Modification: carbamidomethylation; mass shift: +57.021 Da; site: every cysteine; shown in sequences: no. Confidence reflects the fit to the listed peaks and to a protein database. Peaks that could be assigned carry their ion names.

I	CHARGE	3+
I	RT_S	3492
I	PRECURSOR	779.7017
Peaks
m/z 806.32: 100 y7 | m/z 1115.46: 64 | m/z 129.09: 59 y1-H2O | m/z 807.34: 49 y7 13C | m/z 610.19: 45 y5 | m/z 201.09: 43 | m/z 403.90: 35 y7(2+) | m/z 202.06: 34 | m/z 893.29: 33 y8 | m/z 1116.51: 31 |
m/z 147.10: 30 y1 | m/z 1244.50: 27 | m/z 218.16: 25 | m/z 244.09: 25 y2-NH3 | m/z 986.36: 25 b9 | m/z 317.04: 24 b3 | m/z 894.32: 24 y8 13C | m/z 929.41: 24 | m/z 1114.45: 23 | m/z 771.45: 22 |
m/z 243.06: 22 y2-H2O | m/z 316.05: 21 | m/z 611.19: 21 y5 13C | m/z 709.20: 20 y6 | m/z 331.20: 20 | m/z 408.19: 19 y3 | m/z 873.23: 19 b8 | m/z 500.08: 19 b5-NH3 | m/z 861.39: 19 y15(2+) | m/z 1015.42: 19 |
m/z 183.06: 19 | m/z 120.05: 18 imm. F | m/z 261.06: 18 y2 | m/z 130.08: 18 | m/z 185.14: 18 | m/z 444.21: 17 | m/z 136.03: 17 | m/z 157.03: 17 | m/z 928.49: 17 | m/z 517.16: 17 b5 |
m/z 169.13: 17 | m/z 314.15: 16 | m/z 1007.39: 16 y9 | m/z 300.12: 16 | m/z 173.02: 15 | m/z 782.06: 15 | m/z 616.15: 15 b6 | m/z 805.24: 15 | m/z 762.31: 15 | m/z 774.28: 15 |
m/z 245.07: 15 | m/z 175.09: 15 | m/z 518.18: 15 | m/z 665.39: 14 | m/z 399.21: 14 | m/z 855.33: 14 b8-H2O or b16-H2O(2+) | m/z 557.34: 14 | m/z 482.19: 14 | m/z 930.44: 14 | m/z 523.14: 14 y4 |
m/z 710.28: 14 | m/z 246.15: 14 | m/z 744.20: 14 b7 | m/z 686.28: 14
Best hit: SNDEAVKELTENNSPVSDFNK (0.99)
Chemical formula: C97H153N27O40; Error: +2.8 ppm; Share of listed intensity explained: 49%; Precursor neutral mass: 2336.083 Da

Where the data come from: organism=Exaiptasia diaphana. Sample details: material: host tissue fraction (symbionts removed). Protease used: trypsin. Fragment spectra were generated by HCD and measured on Orbitrap Fusion Lumos. Fragment masses are of low resolution, good to about 0.5 m/z.